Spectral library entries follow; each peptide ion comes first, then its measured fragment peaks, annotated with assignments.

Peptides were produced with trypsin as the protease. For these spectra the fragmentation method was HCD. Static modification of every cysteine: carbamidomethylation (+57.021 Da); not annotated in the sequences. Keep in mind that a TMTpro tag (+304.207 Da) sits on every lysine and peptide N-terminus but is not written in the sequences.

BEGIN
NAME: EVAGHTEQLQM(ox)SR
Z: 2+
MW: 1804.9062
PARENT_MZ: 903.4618
"m/e","rel. int.","annotation"
"175.119","5","y1+"
"230.170","5",""
"233.180","2",""
"245.125","2","y2-NH3+"
"262.151","3","y2+"
"270.120","3",""
"305.215","2","whole tag"
"345.188","1","y3-CH4SO+"
"406.262","3","a1+"
"434.257","18","b1+"
"473.247","2","y4-CH4SO+"
"505.331","3","a2+"
"514.771","1","b7++"
"533.326","9","b2+"
"578.800","5","b8++"
"586.331","2","y5-CH4SO+"
"604.363","7","b3+"
"635.342","3","b9++"
"661.384","5","b4+"
"699.372","3","b10++"
"714.390","5","y6-CH4SO+"
"770.449","3","a5+"
"778.388","2","y6+"
"798.444","4","b5+"
"800.906","1",""
"828.443","2",""
"828.936","8",""
"835.943","1",""
"843.432","2","y7-CH4SO+"
"849.449","2",""
"854.505","1",""
"862.456","5",""
"871.462","100","precursor-CH4SO++"
"894.454","3","precursor-H2O++"
"895.949","3",""
"899.492","2","b6+"
"944.480","4","y8-CH4SO+"
"1008.481","1","y8+"
"1028.535","3","b7+"
"1081.540","3","y9-CH4SO+"
"1138.561","7","y10-CH4SO+"
"1156.593","3","b8+"
"1202.557","1","y10+"
"1209.598","9","y11-CH4SO+"
"1269.678","2","b9+"
"1273.596","2","y11+"
"1308.667","9","y12-CH4SO+"
"1369.740","1",""
"1372.666","2","y12+"
"1437.709","2",""
"1509.742","1",""
"1512.754","3",""
"1563.760","2",""
"1566.773","2",""
"1567.773","3",""
"1580.781","8",""
"1581.779","18",""
"1584.792","17",""
"1585.795","19",""
"1612.788","1",""
"1613.789","1","b12-H2O+"
"1644.773","1",""
"1645.771","3",""
"1648.786","3",""
END
Confidence in the match: 99%

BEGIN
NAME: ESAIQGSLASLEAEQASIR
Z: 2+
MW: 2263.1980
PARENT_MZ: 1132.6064
"m/e","rel. int.","annotation"
"110.072","6",""
"125.841","11",""
"125.846","9",""
"125.897","5",""
"175.119","47","y1+"
"227.952","11",""
"230.170","22",""
"233.180","16",""
"305.215","18","whole tag"
"375.236","8","y3+"
"406.263","12","a1+"
"434.258","74","b1+"
"446.273","11","y4+"
"451.320","12",""
"493.296","6","a2+"
"521.289","38","b2+"
"536.805","6",""
"564.332","21","a3+"
"574.332","42","y5+"
"592.327","96","b3+"
"677.415","13","a4+"
"703.375","10","y6+"
"705.411","78","b4+"
"710.939","8",""
"722.439","6",""
"758.350","6",""
"774.411","59","y7+"
"805.472","7","a5+"
"833.468","44","b5+"
"890.491","14","b6+"
"903.452","17","y8+"
"959.513","11","b7-H2O+"
"977.523","19","b7+"
"1016.535","13","y9+"
"1072.596","11","b8-H2O+"
"1085.145","9",""
"1090.603","15","b8+"
"1103.570","41","y10+"
"1117.593","7",""
"1123.599","20","precursor-H2O++"
"1161.641","25","b9+"
"1174.609","31","y11+"
"1230.666","5","b10-H2O+"
"1248.682","14","b10+"
"1287.693","18","y12+"
"1374.720","20","y13+"
"1431.746","74","y14+"
"1490.791","12",""
"1541.787","11","y15-H2O+"
"1542.780","14","y15-NH3+"
"1559.806","57","y15+"
"1672.892","32","y16+"
"1743.928","15","y17+"
"1830.961","34","y18+"
"1959.985","7","b17-NH3+"
"2032.024","7",""
"2035.027","9",""
"2086.059","15",""
"2090.048","9",""
"2103.074","43",""
"2104.073","100",""
"2107.083","40",""
"2108.085","57",""
"2133.060","9",""
END
Confidence in the match: 99%

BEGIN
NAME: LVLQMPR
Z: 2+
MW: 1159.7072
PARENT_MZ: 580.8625
"m/e","rel. int.","annotation"
"101.071","10","Imm-Q"
"102.055","3",""
"104.053","8","Imm-M"
"110.072","45",""
"112.087","10","Imm-R-NH3"
"115.087","8",""
"116.071","3",""
"120.081","10",""
"136.076","11",""
"140.082","6",""
"158.093","8","y1-NH3+"
"175.119","23","y1+"
"212.140","7",""
"213.160","4",""
"230.170","13",""
"232.177","4",""
"233.180","5",""
"235.119","7",""
"242.149","6",""
"255.145","39","y2-NH3+"
"272.172","23","y2+"
"286.129","4",""
"288.203","4",""
"305.215","12","whole tag"
"321.209","5",""
"322.220","4",""
"323.225","44",""
"341.218","5","internal VLQ"
"374.236","6",""
"386.186","10","y3-NH3+"
"390.303","11","a1+"
"403.211","6","y3+"
"418.299","24","b1+"
"451.320","8",""
"454.806","5",""
"487.319","3",""
"501.337","3",""
"509.335","3",""
"514.246","3","y4-NH3+"
"517.367","31","b2+"
"523.334","5",""
"531.268","4","y4+"
"552.372","3",""
"630.452","24","b3+"
"644.353","5","y5+"
"647.477","3",""
"743.422","11","y6+"
"758.510","26","b4+"
"856.509","3",""
"889.542","6","b5+"
"891.543","3",""
"931.552","9",""
"982.549","6",""
"985.559","3",""
"986.558","9",""
"988.564","6",""
"998.610","3",""
"999.578","32",""
"1000.578","64",""
"1003.588","100",""
"1005.596","70",""
"1028.576","4",""
"1029.568","4",""
"1031.584","5",""
END
Confidence in the match: 99%

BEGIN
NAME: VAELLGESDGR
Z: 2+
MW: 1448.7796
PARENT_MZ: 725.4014
"m/e","rel. int.","annotation"
"110.072","81",""
"112.087","7","Imm-R-NH3"
"120.081","7",""
"136.076","8",""
"146.060","8",""
"147.113","5",""
"158.093","12","y1-NH3+"
"169.097","5",""
"174.055","5",""
"175.119","21","y1+"
"215.114","8","y2-NH3+"
"228.155","7",""
"230.171","25",""
"232.141","100","y2+"
"233.181","9",""
"251.150","6",""
"253.093","8",""
"305.215","27","whole tag"
"321.699","17",""
"323.225","20",""
"357.217","17",""
"376.252","6",""
"376.289","15","a1+"
"388.288","8",""
"392.247","10",""
"404.283","29","b1+"
"418.299","9",""
"434.200","16","y4+"
"449.305","23",""
"451.320","29",""
"475.321","12","b2+"
"505.331","14",""
"525.299","9",""
"548.374","19",""
"550.388","10",""
"577.366","8",""
"604.361","23","b3+"
"619.411","34",""
"620.266","8","y6+"
"638.386","9",""
"690.332","7",""
"690.835","8",""
"717.448","23","b4+"
"732.494","12",""
"733.350","8","y7+"
"801.447","11",""
"830.530","11","b5+"
"835.449","6",""
"846.433","17","y8+"
"900.516","9",""
"975.476","9","y9+"
"1046.514","23","y10+"
"1063.491","12",""
"1218.649","10","b9+"
"1220.623","7",""
"1271.619","9",""
"1274.643","5",""
"1275.645","6",""
"1276.644","8",""
"1288.650","24",""
"1289.649","52",""
"1292.662","47",""
"1293.665","52",""
"1294.668","56",""
END
Confidence in the match: 99%

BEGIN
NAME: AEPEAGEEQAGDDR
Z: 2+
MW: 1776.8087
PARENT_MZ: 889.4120
"m/e","rel. int.","annotation"
"112.087","7","Imm-R-NH3"
"158.093","9","y1-NH3+"
"175.119","72","y1+"
"230.077","4",""
"230.170","16",""
"233.180","5",""
"258.109","4","internal EQ"
"273.120","8","y2-NH3+"
"290.146","100","y2+"
"305.214","12","whole tag"
"348.257","15","a1+"
"376.252","45","b1+"
"451.320","7",""
"462.194","7","y4+"
"477.299","15","a2+"
"484.203","4","internal PEAGE"
"489.257","17",""
"490.260","22",""
"505.294","69","b2+"
"516.205","5","y5-NH3+"
"533.232","9","y5+"
"588.379","5",""
"589.382","7",""
"613.246","4","internal PEAGEE"
"644.262","6","y6-NH3+"
"661.290","20","y6+"
"731.390","20","b4+"
"741.304","5",""
"790.333","21","y7+"
"802.427","12","b5+"
"824.964","6",""
"825.466","12",""
"857.464","6",""
"859.449","7","b6+"
"872.402","6",""
"880.405","7","precursor-H2O++"
"976.397","13","y9+"
"984.392","6",""
"988.491","11","b7+"
"1047.434","32","y10+"
"1099.417","7",""
"1117.534","10","b8+"
"1176.477","4","y11+"
"1245.594","6","b9+"
"1255.519","4","y12-H2O+"
"1256.504","4","y12-NH3+"
"1273.530","96","y12+"
"1328.541","4",""
"1333.561","4",""
"1384.561","7","y13-H2O+"
"1402.572","15","y13+"
"1443.569","4",""
"1473.610","7",""
"1488.680","10","b12+"
"1548.653","9",""
"1599.659","9",""
"1602.673","7",""
"1603.682","12",""
"1605.676","10",""
"1616.682","22",""
"1617.681","48",""
"1620.692","52",""
"1622.700","50",""
"1648.689","4",""
END
Confidence in the match: 99%